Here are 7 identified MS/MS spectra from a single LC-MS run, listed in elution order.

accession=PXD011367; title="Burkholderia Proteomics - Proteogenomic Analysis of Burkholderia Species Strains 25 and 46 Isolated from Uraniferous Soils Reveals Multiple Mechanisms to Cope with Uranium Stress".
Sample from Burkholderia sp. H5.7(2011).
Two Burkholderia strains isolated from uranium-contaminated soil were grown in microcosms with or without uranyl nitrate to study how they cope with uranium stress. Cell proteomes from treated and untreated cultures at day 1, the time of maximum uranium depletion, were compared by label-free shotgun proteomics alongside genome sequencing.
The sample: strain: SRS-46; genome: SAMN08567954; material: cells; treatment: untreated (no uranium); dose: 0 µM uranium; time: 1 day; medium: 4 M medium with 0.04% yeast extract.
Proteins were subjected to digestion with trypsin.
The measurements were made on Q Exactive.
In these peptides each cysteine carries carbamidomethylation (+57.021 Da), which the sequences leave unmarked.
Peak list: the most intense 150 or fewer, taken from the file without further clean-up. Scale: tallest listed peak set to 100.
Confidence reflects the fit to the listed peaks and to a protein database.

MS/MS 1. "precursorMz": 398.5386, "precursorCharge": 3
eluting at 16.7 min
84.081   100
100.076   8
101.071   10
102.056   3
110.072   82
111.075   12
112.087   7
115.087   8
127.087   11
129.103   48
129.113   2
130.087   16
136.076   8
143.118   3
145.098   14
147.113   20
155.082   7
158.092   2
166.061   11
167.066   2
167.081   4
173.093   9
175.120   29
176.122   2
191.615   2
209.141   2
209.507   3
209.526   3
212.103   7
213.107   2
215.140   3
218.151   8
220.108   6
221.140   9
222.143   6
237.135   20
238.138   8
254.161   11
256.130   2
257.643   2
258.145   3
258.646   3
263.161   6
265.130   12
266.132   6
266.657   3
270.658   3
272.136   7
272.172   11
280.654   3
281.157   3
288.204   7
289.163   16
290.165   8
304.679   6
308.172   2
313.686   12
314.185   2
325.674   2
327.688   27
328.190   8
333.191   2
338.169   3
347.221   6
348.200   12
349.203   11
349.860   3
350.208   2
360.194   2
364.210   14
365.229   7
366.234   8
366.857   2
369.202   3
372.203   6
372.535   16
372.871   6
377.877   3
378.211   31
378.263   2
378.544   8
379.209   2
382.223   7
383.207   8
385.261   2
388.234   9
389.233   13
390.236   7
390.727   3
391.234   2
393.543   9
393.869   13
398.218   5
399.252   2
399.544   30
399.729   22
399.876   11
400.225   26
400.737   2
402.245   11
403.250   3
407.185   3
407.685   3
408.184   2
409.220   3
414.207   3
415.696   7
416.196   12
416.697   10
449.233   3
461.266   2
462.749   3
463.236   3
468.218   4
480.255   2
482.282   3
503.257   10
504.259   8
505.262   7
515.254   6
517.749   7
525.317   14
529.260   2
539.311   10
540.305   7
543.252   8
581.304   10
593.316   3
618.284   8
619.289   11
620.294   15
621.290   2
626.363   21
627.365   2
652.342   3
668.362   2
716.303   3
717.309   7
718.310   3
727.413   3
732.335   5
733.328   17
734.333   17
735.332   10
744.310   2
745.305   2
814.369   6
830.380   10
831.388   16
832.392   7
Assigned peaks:
ion	m/z
K-NH3 immonium	84.081
H immonium	110.072
y_1	175.120
y_2	289.163
H immonium isotope	111.075
b_3-NH3	348.200
y_4	503.257
y_3	388.234
y_5	618.284
R-NH3 immonium	112.087
b_3	365.229
y_2-NH3	272.136
b_3-H2O	347.221
y_6	732.335
y_1 isotope	176.122
y_1-NH3	158.092
R immonium	129.113
Rank 1: KVHPNDDVNR
Confidence: 0.99
Other possibilities: -
Modified residues: none | Formula: C49H80N18O17 | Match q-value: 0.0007 | Stretches of unproven order: K1-H3

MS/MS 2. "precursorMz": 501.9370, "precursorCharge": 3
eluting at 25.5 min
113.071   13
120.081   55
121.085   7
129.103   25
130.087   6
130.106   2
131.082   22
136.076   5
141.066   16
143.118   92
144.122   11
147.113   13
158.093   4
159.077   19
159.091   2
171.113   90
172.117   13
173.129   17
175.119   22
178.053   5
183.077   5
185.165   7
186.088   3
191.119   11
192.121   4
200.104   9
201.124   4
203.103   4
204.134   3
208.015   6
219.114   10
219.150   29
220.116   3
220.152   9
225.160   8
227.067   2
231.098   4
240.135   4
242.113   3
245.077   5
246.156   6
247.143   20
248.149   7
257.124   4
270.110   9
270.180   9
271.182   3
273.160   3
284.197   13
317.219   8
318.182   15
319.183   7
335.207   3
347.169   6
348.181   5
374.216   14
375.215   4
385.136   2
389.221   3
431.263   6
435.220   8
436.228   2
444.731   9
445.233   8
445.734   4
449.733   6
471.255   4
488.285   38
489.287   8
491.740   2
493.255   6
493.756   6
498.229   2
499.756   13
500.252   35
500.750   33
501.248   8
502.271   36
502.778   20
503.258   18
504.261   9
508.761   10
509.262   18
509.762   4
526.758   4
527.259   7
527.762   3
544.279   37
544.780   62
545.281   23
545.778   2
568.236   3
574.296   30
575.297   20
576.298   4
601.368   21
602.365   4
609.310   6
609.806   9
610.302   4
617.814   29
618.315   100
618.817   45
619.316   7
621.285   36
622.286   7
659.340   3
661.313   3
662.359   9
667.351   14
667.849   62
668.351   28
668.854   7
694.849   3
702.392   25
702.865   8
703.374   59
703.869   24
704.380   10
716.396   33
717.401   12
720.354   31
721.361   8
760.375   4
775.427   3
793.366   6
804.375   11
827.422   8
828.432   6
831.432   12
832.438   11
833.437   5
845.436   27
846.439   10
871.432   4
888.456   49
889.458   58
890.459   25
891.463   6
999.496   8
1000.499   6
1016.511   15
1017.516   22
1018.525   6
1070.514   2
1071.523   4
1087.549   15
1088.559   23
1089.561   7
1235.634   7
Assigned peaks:
ion	m/z
a_2	143.118
b_2	171.113
F immonium	120.081
y_8	888.456
b_5	488.285
y_10++	544.279
y_9-NH3++	500.252
y_9-NH3++ isotope	500.750
y_5	574.296
y_11++	617.814
y_6	702.392
y_1	175.119
y_5 isotope	575.297
y_9	1016.511
AVF internal	318.182
y_10	1087.549
y_3	374.216
y_12++	667.351
y_9-H2O++	499.756
b_2 isotope	172.117
y_7	831.432
y_7 isotope	832.438
a_2 isotope	144.122
y_9++	508.761
b_3	270.180
y_8++	444.731
y_9-NH3++ 2nd isotope	501.248
b_5 isotope	489.287
y_13++	702.865
y_9-NH3	999.496
y_12+++	445.233
F immonium isotope	121.085
AVF internal isotope	319.183
y_2	246.156
y_9-NH3 isotope	1000.499
y_7 2nd isotope	833.437
y_1-NH3	158.093
AQG internal	257.124
y_8-NH3	871.432
y_5 2nd isotope	576.298
b_3 isotope	271.182
AVFA internal	389.221
Rank 1: VAVFAQGEKAEQAR
Confidence: 0.99
Other possibilities: -
Modified residues: none | Formula: C65H106N20O21 | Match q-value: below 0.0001 | Stretches of unproven order: A10-E11

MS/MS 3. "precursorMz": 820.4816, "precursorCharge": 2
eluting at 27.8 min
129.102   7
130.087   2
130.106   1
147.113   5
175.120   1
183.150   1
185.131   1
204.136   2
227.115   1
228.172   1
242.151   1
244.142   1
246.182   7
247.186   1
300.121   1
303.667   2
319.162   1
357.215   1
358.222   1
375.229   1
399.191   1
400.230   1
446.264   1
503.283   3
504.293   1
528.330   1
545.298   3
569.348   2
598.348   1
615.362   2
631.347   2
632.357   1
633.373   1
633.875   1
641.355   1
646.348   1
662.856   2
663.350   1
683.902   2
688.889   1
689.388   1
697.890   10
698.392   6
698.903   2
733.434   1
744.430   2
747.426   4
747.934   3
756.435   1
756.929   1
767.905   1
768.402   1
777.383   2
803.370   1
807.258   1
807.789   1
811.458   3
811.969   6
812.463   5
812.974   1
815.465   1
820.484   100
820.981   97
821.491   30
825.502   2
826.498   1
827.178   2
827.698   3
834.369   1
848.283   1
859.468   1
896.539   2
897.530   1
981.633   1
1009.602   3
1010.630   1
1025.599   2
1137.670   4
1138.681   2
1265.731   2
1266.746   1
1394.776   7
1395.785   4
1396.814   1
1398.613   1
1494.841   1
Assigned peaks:
ion	m/z
parent++	820.484
parent++ isotope	820.981
b_14++	697.890
y_2	246.182
y_1-H2O	129.102
b_14	1394.776
b_14++ isotope	698.392
parent-NH3++	811.969
y_1	147.113
b_14 isotope	1395.785
b_15++	747.426
b_11	1137.670
y_5	503.283
b_10	1009.602
b_15++ isotope	747.934
parent-H2O++	811.458
y_7	744.430
b_9	896.539
b_8	825.502
y_14++	698.903
b_6	615.362
y_10	1025.599
y_1-NH3	130.087
b_11++	569.348
y_6	631.347
b_13	1265.731
b_11 isotope	1138.681
b_2-NH3	227.115
y_3-H2O	357.215
y_14	1396.814
b_13++ isotope	633.875
b_13++	633.373
b_2	244.142
y_4	446.264
y_8	815.465
b_14-NH3++	689.388
y_1-H2O isotope	130.106
b_14-H2O++	688.889
b_8 isotope	826.498
b_5	528.330
y_3	375.229
y_2 isotope	247.186
y_2-H2O	228.172
y_10-H2O++	504.293
b_4	400.230
y_3-H2O isotope	358.222
IA internal	185.131
LQ internal	242.151
Rank 1: SRVGKSPIALQGAEVK
Confidence: 0.99
Other possibilities: -
Modified residues: none | Formula: C71H126N22O22 | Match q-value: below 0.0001 | Stretches of unproven order: S1-R2, V3-G4, P7-I8

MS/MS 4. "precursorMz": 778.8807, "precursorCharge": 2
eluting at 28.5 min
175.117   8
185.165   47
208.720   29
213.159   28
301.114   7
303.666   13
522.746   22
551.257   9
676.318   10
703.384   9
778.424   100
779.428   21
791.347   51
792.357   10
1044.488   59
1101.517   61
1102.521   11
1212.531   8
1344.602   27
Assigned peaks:
ion	m/z
y_11	1101.517
y_10	1044.488
y_7	791.347
a_2	185.165
b_2	213.159
y_13	1344.602
y_10++	522.746
y_11 isotope	1102.521
y_6	676.318
y_7 isotope	792.357
y_11++	551.257
y_12-NH3	1212.531
y_1	175.117
DQG internal	301.114
Rank 1: VIDQGPGVDEATAER
Confidence: 0.90
Other possibilities: -
Modified residues: none | Formula: C64H105N19O26 | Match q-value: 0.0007 | Stretches of unproven order: V1-I2, D3-Q4, P6-V8, E10-E14

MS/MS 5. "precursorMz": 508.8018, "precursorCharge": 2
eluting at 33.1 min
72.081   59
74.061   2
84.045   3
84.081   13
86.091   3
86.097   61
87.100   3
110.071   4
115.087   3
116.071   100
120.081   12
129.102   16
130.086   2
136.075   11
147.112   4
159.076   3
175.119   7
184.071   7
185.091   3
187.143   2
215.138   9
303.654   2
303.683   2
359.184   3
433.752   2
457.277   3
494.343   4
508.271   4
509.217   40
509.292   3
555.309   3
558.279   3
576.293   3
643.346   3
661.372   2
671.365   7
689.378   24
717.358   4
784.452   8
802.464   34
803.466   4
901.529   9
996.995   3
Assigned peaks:
ion	m/z
y_1	116.071
L/I immonium	86.097
V immonium	72.081
b_8	802.464
b_7	689.378
K-NH3 immonium	84.081
y_2	215.138
b_9	901.529
b_8-H2O	784.452
b_7-H2O	671.365
b_8 isotope	803.466
b_6	576.293
L/I immonium isotope	87.100
b_6-H2O	558.279
TG internal	159.076
T immonium	74.061
Rank 1: KTTGSTILVP
Confidence: 0.90
Other possibilities: -
Modified residues: none | Formula: C45H81N11O15 | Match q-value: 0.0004 | Stretches of unproven order: K1-T6

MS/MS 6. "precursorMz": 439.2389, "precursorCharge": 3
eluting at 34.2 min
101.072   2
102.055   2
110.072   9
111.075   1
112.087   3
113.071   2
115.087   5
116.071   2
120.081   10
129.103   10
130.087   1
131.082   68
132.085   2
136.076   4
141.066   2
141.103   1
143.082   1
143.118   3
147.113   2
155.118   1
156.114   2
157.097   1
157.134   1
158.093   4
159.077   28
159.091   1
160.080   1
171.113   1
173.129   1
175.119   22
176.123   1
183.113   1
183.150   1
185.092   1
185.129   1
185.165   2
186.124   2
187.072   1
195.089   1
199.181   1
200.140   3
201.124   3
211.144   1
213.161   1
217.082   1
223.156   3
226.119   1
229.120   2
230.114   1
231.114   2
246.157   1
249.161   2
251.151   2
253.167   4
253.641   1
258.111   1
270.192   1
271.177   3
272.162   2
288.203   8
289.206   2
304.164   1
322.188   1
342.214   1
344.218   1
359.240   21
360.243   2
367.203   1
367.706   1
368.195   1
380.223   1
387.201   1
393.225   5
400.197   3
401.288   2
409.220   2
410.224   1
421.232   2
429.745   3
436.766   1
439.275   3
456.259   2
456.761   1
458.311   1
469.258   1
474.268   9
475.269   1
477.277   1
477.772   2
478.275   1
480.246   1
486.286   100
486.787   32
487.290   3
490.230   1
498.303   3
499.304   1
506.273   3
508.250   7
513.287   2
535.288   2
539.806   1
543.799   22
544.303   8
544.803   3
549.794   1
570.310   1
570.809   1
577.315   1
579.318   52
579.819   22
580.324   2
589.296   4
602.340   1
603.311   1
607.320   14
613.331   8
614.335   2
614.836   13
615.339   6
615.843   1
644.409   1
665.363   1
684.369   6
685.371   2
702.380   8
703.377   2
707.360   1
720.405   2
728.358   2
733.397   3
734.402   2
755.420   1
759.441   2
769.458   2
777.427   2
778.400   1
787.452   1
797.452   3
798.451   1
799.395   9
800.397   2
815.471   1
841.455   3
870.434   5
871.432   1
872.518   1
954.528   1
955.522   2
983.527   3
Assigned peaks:
ion	m/z
y_8++	486.286
a_2	131.082
y_10++	579.318
y_8++ isotope	486.787
b_2	159.077
y_1	175.119
y_9++	543.799
y_10++ isotope	579.819
y_3	359.240
y_11++	614.836
y_4	474.268
y_9++ isotope	544.303
y_2	288.203
y_6	702.380
y_11++ isotope	615.339
y_6-H2O	684.369
AA-CO internal	115.087
y_1-NH3	158.093
y_5	589.296
DLRL internal	498.303
DL-CO internal	201.124
y_8++ 2nd isotope	487.290
y_7++	429.745
y_9++ 2nd isotope	544.803
R-NH3 immonium	112.087
y_7-NH3	841.455
y_2-NH3	271.177
y_8-NH3++	477.772
y_10++ 2nd isotope	580.324
y_4-H2O	456.259
y_3 isotope	360.243
y_2 isotope	289.206
a_2 isotope	132.085
y_7-NH3++	421.232
b_2-H2O	141.066
DL internal	229.120
y_9-NH3++	535.288
y_6-H2O isotope	685.371
AL-CO internal	157.134
AD internal	187.072
b_3	230.114
y_10-NH3++	570.809
y_4 isotope	475.269
AA internal	143.082
y_2-H2O	270.192
y_10-H2O++	570.310
y_11++ 2nd isotope	615.843
y_1 isotope	176.123
y_8-NH3++ isotope	478.275
b_2 isotope	160.080
y_11+++	410.224
AL internal	185.129
y_8-H2O++	477.277
AAD internal	258.111
y_3-NH3	342.214
DLRL internal isotope	499.304
Rank 1: SAADLRLDDALR
Confidence: 0.99
Other possibilities: -
Modified residues: none | Formula: C54H94N18O20 | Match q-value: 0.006 | Stretches of unproven order: none

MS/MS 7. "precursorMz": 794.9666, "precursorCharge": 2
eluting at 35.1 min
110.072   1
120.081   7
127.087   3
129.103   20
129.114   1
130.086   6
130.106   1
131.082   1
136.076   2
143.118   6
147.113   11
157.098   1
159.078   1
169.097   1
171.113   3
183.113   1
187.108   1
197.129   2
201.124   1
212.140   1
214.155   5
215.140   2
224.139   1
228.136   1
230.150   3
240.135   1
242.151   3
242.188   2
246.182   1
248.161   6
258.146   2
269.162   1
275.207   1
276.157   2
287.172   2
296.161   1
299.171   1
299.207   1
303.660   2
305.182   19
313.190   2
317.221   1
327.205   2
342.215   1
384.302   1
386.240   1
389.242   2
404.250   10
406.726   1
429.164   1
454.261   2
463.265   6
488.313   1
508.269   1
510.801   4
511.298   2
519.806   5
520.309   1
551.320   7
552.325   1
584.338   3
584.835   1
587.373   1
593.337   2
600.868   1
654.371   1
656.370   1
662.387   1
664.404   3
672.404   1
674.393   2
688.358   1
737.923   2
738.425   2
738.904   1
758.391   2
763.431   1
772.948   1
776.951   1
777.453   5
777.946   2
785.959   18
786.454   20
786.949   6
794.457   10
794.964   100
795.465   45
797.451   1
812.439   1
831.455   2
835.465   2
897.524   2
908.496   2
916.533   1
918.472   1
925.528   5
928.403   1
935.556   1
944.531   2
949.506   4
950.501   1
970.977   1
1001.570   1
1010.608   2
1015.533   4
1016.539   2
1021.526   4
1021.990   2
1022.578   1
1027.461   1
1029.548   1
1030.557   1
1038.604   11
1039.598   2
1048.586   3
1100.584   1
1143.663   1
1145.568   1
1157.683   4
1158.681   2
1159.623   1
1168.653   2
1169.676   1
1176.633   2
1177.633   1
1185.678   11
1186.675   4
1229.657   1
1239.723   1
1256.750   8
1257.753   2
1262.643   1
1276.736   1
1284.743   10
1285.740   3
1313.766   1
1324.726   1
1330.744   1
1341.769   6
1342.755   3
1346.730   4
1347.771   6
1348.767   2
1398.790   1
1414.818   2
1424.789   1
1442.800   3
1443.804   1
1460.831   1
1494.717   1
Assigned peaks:
ion	m/z
parent++	794.964
parent++ isotope	795.465
parent-NH3++	786.454
y_1-H2O	129.103
y_3	305.182
parent-H2O++	785.959
b_11	1185.678
y_1	147.113
b_10	1038.604
b_12	1284.743
y_4	404.250
a_12	1256.750
F immonium	120.081
y_5	551.320
y_2	248.161
parent-NH3++ isotope	786.949
b_13	1341.769
y_1-NH3	130.086
y_13	1347.771
b_9++	463.265
a_2	214.155
b_9	925.528
b_10++	519.806
a_11	1157.683
b_10-H2O++	510.801
b_11 isotope	1186.675
b_14	1442.800
b_11-H2O++	584.338
b_2	242.151
y_6	664.404
b_12 isotope	1285.740
y_2-H2O	230.150
b_11++	593.337
b_11-NH3	1168.653
y_3-H2O	287.172
b_9-NH3	908.496
b_10-H2O++ isotope	511.298
b_9-H2O++	454.261
a_12 isotope	1257.753
a_10	1010.608
b_3	313.190
TI-H2O internal	197.129
TI internal	215.140
y_13 isotope	1348.767
y_7++	389.242
y_13++	674.393
a_9	897.524
a_14	1414.818
VGT internal	258.146
a_11 isotope	1158.681
y_9	935.556
y_12	1276.736
b_8	812.439
b_8++	406.726
y_13-NH3	1330.744
b_10++ isotope	520.309
VGT-H2O internal	240.135
b_14-H2O	1424.789
b_13-NH3	1324.726
b_14 isotope	1443.804
b_3-NH3	296.161
b_6	654.371
y_5 isotope	552.325
R immonium	129.114
VG internal	157.098
b_11-H2O++ isotope	584.835
b_13-H2O++	662.387
a_13	1313.766
GT-CO internal	131.082
y_4-H2O	386.240
GT internal	159.078
b_2-H2O	224.139
y_1-H2O isotope	130.106
Rank 1: QLAANRGTILFVGTK
Confidence: 0.99
Other possibilities: -
Modified residues: none | Formula: C71H121N21O20 | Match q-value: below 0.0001 | Stretches of unproven order: Q1-L2, A4-R6, G7-T8